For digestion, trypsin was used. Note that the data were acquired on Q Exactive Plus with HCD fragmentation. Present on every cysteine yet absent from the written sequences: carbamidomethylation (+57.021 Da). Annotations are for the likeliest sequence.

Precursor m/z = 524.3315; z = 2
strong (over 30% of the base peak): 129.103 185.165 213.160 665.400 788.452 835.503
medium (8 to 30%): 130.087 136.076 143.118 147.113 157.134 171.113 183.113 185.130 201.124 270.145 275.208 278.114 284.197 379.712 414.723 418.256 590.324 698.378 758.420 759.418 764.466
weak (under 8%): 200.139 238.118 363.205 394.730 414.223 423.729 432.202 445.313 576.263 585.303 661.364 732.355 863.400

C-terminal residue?
K = lysine.

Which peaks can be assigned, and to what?
147.11: y1 +K
275.21: y2 +K
445.31: y4 +GI
665.40: y6 +GY
764.47: y7 +V
835.50: y8 +A
418.26: y8 2+
213.16: b2 +LV
284.20: b3 +A
129.10: y1-H2O
130.09: y1-NH3
185.17: a2
143.12: internal VA-CO
171.11: internal VA
278.11: internal GYG
136.08: imm. Y

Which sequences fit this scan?
LVAVGYGIKK (confident)

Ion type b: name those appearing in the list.
b2 and b3.

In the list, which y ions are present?
y1, y2, y4, y6, y7 and y8.

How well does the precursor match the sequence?
The m/z calculates to 524.3317, so the error is -0.4 ppm.

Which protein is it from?
Elongation factor 1-beta (efa1B, Q9GRF8), residues 168 to 177.